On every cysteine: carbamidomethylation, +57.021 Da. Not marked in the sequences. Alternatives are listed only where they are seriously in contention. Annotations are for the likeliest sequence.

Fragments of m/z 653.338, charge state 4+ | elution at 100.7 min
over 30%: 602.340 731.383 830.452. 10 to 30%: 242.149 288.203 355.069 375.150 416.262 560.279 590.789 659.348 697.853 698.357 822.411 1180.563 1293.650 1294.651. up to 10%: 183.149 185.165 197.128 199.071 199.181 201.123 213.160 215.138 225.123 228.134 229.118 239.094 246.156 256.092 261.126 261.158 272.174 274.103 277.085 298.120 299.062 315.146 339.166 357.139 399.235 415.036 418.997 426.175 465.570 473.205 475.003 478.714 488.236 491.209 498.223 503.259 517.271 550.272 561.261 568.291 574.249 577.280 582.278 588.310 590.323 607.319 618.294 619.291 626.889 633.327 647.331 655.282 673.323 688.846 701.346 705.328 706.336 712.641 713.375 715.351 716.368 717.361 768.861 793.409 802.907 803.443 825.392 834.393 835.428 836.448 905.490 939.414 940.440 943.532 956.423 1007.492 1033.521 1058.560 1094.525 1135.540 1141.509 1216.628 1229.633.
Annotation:
288.203	y(2)
416.262	y(3)
602.340	y(4)
731.383	y(5)
830.452	y(6)
943.532	y(7)
1058.560	y(8)
1216.628	y(10)
659.348	y(11)++
1135.540	y(19)++
242.149	b(2)
607.319	b(5)
803.443	b(7)
1033.521	b(9)
517.271	b(9)++
1180.563	b(10)
590.789	b(10)++
1293.650	b(11)
647.331	b(11)++
697.853	b(12)++
834.393	b(15)++
399.235	y(3)-NH3
713.375	y(5)-H2O
225.123	b(2)-NH3
582.278	b(10)-NH3++
688.846	b(12)-H2O++
717.361	b(13)-H2O++
825.392	b(15)-H2O++
185.165	int LV-CO
197.128	int PV
201.123	int VT
213.160	int LV
215.138	int IT
228.134	int QV
229.118	int VE
256.092	int GTD-H2O
261.126	int M[+15.9949]I
274.103	int GTD
277.085	int EM[+15.9949]
315.146	int WQ
375.150	int TGTD
574.249	int PVTEM[+15.9949]
698.357	b(12)++ M+1
1294.651	b(11) M+1
Best candidate: LQVEHPVTEM[+15.9949]ITGTDLVEWQLR, 99%
Mods: oxidation on M10 | Intensity explained: 69% | Cleavages seen: 15 of 21 | From protein: Methylcrotonoyl-CoA carboxylase subunit alpha, mitochondrial (MCCC1, Q96RQ3) | Species: Homo sapiens | Observed mass: 2609.323 Da

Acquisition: Organism(s): Homo sapiens. The sample: strain: SNU175. Protease for the digest: trypsin. Fragmentation: HCD.